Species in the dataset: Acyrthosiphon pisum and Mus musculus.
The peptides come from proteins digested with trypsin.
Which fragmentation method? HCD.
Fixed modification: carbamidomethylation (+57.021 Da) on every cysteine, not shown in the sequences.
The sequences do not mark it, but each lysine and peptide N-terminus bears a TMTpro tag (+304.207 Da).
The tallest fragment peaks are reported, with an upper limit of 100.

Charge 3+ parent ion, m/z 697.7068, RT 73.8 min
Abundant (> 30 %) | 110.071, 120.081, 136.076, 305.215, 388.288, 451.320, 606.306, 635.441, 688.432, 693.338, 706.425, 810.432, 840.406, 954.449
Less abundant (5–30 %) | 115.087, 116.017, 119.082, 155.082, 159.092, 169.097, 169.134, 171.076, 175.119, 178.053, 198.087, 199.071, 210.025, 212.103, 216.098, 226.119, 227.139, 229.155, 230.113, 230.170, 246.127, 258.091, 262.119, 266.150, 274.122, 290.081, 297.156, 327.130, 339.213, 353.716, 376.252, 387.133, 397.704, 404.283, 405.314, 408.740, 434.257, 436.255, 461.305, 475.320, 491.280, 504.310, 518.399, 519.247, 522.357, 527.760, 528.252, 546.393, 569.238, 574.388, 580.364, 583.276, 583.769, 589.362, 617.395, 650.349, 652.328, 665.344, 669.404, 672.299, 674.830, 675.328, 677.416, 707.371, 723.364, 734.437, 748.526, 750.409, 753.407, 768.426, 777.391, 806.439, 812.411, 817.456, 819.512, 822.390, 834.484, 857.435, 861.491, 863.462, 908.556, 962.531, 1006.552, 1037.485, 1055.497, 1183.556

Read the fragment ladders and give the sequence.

Precursor at m/z 697.7068 and 3+, hence neutral mass 2090.099 Da.

Series: y; read from: C-terminus; start: water plus a proton (19.018):
y ion 635.441: +616.423 = a gap of unknown composition
y ion 748.526: +113.085 = L/I
y ion 908.556: +160.030 = C(+57.02)
The gap from the last y ion to the whole peptide (MH+) is 1182.55, which corresponds to a gap of unknown composition

Reading the b ions from the N-terminus, with a proton (1.007) as the start:
b1 434.257: +433.250 = E with the terminal +304.21
b2 491.280: +57.023 = G
b3 606.306: +115.026 = D
b4 693.338: +87.032 = S
b5 840.406: +147.068 = F
b6 954.449: +114.043 = N
b7 1055.497: +101.048 = T
b8 1183.556: +128.059 = Q

These singly charged ions give only part of the sequence: EGDSFNTQCL[616.423 Da]. L is written for L/I.

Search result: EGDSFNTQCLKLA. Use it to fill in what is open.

616.423 Da is K[TMTpro]LA, whose residues add up to 616.423.
Whole peptide: calculated 2090.096 Da, measured 2090.099.

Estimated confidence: very strong, 98%
Interpreted peaks: 120.081 immonium F, 305.215 intact tag, 434.257 b1, 491.280 b2, 606.306 b3, 635.441 y3, 665.344 a4, 675.328 b4-H2O, 693.338 b4, 706.425 internal CLK, 748.526 y4, 812.411 a5, 819.512 internal CLKL, 822.390 b5-H2O, 834.484 internal QCLK, 840.406 b5, 908.556 y5, 954.449 b6, 1037.485 b7-H2O, 1055.497 b7, 1183.556 b8